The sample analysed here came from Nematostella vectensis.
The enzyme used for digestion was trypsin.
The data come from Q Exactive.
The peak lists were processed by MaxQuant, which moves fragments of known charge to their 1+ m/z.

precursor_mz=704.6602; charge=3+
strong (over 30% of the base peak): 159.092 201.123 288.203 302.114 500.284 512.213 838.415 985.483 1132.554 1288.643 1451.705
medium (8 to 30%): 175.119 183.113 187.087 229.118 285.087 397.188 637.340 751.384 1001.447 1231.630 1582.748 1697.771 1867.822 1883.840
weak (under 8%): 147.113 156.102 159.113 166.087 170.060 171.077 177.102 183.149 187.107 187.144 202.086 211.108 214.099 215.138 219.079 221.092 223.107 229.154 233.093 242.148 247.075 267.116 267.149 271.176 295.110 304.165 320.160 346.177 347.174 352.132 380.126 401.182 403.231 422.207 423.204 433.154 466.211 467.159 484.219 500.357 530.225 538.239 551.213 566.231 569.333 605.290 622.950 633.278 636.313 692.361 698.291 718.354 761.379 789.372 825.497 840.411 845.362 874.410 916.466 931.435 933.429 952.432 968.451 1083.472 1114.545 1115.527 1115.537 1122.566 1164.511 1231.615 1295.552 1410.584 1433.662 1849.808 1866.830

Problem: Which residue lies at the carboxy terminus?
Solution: Residue: arginine (R).

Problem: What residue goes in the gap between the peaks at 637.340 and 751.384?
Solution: A gap of 114.044 fits asparagine (N), residue mass 114.043.

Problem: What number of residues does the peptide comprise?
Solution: A total of 17 residues.

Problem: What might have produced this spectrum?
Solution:
  EVWDMYGVFFSNHPDLR: very high

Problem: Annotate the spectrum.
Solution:
- 175.119: y1
- 288.203: y2
- 403.231: y3
- 500.284: y4
- 637.340: y5
- 751.384: y6
- 838.415: y7
- 985.483: y8
- 1132.554: y9
- 1231.615: y10
- 1288.643: y11
- 1451.705: y12
- 1582.748: y13
- 1697.771: y14
- 1883.840: y15
- 229.118: b2
- 530.225: b4
- 271.176: y2-17
- 968.451: y8-17
- 1114.545: y9-18
- 1115.527: y9-17
- 636.313: y11-17^2
- 1866.830: y15-17
- 933.429: y15-18^2
- 211.108: b2-18
- 397.188: b3-18
- 512.213: b4-18
- 201.123: a2
- 219.079: int DM-28
- 221.092: int YG
- 247.075: int DM
- 267.116: int MY-28
- 295.110: int MY
- 302.114: int WD
- 304.165: int GVF
- 320.160: int YGV
- 352.132: int MYG
- 401.182: int VWD
- 433.154: int WDM
- 467.159: int DMYG
- 159.092: immonium W

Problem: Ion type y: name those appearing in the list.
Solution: y1, y2, y3, y4, y5, y6, y7, y8, y9, y10, y11, y12, y13, y14 and y15.